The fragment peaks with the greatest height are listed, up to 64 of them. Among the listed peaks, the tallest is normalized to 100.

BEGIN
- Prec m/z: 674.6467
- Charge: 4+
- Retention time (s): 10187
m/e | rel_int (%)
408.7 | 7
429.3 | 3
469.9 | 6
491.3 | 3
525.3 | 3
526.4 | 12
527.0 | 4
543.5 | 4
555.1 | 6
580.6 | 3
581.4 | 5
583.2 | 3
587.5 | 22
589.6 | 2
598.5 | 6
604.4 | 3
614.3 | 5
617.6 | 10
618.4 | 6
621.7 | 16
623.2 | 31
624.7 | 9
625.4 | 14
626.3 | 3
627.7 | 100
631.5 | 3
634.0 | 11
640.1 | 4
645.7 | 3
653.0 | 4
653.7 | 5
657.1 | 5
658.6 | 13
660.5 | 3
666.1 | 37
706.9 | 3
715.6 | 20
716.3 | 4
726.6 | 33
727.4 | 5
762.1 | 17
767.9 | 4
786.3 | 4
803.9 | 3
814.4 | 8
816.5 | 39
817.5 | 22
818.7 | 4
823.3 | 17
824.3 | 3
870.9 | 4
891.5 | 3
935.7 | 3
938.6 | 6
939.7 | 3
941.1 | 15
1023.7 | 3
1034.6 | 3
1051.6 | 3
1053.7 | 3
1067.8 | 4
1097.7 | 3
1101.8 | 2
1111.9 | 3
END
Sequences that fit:
1. [+229.1629]-ATFYLLIGSANAAK[+229.1629]PDLDK[+229.1629] [very strong, 99%]
Molecular formula: C116[13C]12H206N25[15N]3O34
Calculated mass: 2694.5565 Da
Error: +0.4 ppm
Explained intensity: 44%
Order not fixed by the main ion series: A1-L6, G8-A10, P15-D16, D18-K19
Assignments: 491.3 = y2 | 526.4 = b7++ | 587.5 = y6++ or y3-NH3 | 604.4 = y3 | 623.2 = y7++ | 624.7 = y14+++ or b10-H2O++ | 634.0 = b10++ | 658.6 = y8++ | 715.6 = y9++ | 726.6 = b12++ | 762.1 = b13++ | 814.4 = y12-H2O++ or y12-NH3++ | 816.5 = y5 | 817.5 = y5 13C | 823.3 = y12++ | 938.6 = b6 | 939.7 = b6 13C | 1051.6 = b7

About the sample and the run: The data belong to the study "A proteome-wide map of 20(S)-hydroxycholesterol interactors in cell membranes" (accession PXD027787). Sample: Mus musculus. Sample details: strain: NIH3T3; material: cell lysate; extract: biotinylated 20(S)-hydroxycholesterol probe pulldown; method: TMT6plex labelling, real-time search. The digest was prepared with trypsin. Fragmented by CID. Fragment m/z values are accurate only to about 0.5.